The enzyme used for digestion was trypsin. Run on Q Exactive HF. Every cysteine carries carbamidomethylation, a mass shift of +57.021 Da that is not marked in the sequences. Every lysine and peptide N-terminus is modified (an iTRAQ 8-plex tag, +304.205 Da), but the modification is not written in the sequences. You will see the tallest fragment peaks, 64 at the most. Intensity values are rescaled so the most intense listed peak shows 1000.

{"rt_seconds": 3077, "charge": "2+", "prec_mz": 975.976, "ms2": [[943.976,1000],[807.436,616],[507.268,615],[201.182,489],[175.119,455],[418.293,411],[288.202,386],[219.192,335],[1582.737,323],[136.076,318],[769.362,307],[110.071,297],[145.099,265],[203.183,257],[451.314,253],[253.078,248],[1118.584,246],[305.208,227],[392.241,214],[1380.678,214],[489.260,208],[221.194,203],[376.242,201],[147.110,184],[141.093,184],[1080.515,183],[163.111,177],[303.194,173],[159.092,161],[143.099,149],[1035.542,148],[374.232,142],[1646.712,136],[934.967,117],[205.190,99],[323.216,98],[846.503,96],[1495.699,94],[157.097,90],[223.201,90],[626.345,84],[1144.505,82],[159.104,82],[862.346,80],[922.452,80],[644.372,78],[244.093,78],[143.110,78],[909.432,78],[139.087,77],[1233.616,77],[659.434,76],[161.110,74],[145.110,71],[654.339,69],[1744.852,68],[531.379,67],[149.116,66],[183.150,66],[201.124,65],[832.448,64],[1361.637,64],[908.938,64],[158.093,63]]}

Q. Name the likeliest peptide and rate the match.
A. SDFDM[Oxidation]LDYLNELR
Confidence: 0.99

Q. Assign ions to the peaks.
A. Imm-Y 136.08, y1-17 158.09, y1 175.12, y2 288.20, b1 392.24, b2-18 489.26, b2 507.27, a3 626.35, y5 644.37, b3 654.34, b4 769.36, y6 807.44, y7 922.45, precursor-64^2+ 943.98, y8 1035.54, b7-64 1080.52, y9-64 1118.58, b7 1144.51, y11-64 1380.68, y12-64 1495.70, b11-17 1646.71

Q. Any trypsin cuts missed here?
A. It has none.

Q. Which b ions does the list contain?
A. b1, b2, b3, b4 and b7.